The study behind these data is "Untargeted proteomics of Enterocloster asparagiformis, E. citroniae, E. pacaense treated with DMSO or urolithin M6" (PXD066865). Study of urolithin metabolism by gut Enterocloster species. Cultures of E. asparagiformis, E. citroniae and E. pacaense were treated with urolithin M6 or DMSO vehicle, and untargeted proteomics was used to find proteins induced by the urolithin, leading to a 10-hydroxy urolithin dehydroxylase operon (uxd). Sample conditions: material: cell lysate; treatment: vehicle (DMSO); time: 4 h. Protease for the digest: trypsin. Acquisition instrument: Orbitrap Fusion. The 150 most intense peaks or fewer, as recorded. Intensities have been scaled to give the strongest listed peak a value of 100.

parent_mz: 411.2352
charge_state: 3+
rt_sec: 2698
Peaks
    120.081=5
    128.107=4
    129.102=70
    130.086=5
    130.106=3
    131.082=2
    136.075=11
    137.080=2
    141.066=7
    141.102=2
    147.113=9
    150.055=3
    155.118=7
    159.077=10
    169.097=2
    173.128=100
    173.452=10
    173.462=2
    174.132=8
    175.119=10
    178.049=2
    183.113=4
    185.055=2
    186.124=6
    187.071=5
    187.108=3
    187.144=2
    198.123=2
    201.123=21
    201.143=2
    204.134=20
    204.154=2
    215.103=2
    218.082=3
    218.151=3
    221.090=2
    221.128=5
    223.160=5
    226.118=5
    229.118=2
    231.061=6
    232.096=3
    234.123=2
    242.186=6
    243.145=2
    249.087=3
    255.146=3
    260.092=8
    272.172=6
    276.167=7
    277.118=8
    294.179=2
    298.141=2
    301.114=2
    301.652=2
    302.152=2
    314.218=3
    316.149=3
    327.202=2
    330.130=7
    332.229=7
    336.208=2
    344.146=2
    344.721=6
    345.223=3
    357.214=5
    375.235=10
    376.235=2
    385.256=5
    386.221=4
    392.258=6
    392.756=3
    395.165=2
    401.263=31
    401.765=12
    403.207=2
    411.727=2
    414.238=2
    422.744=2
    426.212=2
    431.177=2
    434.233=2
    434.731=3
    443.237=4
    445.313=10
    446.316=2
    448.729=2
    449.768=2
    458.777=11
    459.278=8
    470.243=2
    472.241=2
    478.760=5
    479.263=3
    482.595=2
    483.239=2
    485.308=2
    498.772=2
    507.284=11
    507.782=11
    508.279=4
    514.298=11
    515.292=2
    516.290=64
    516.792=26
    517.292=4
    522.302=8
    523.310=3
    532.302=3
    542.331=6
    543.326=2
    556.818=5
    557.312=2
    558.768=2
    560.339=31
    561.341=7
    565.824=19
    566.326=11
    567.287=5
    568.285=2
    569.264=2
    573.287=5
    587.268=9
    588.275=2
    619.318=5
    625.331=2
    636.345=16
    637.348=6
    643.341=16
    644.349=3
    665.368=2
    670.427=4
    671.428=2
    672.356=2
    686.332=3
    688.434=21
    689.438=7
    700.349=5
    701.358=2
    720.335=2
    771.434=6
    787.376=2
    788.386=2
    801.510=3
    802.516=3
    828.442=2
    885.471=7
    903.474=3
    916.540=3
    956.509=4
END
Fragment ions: y1+ +K = 147.113; y2+ +G = 204.134; y3+ +K = 332.229; y4+ +L = 445.313; y4++ = 223.160; y5+ +D = 560.339; y6+ +K = 688.434; y6++ = 344.721; y7++ +L = 401.263; y8+ +D = 916.540; y8++ = 458.777; y9++ +D = 516.290; y10++ +V = 565.824; b2+ +TV = 201.123; b3+ +D = 316.149; b4+ +D = 431.177; b6+ +LK = 672.356; b7+ +D = 787.376; y1-H2O+ = 129.102; y1-NH3+ = 130.086; y2-H2O+ = 186.124; y2-NH3+ = 187.108; y3-H2O+ = 314.218; y5-H2O+ = 542.331; y6-H2O+ = 670.427; y6-NH3++ = 336.208; y7-H2O++ = 392.258; y8-H2O++ = 449.768; y9-H2O++ = 507.284; y10-H2O++ = 556.818; y10-NH3++ = 557.312; b2-H2O+ = 183.113; b3-H2O+ = 298.141; a2+ = 173.128; int. VD = 215.103; int. DL = 229.118; int. DD = 231.061; int. LK = 242.186; int. VDD = 330.130; int. DDL = 344.146; int. DLK = 357.214; int. DLKG = 414.238; int. DDLK = 472.241; int. KDLK = 485.308; y1-H2O+ 13C = 130.106; a2+ 13C = 174.132; y6++ 13C = 345.223; y7++ 13C = 401.765; y4+ 13C = 446.316; y8++ 13C = 459.278; y9-H2O++ 13C = 507.782; y9-H2O++ 13C2 = 508.279; y9++ 13C = 516.792; y9++ 13C2 = 517.292; y5+ 13C = 561.341; y10++ 13C = 566.326; y6-H2O+ 13C = 671.428; y6+ 13C = 689.438
Rank 1: TVDDLKDLKGK
Confidence: 99%
Lower-ranked matches: nothing close
Molecular formula: C53H94N14O19 | Share of listed intensity explained: 64% | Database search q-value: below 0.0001 | From protein: Phosphoglycerate kinase (pgk, A0AA41K8E6) | Protein positions: 6-16 | Observed mass: 1230.684 Da | Order not shown by the fragments: none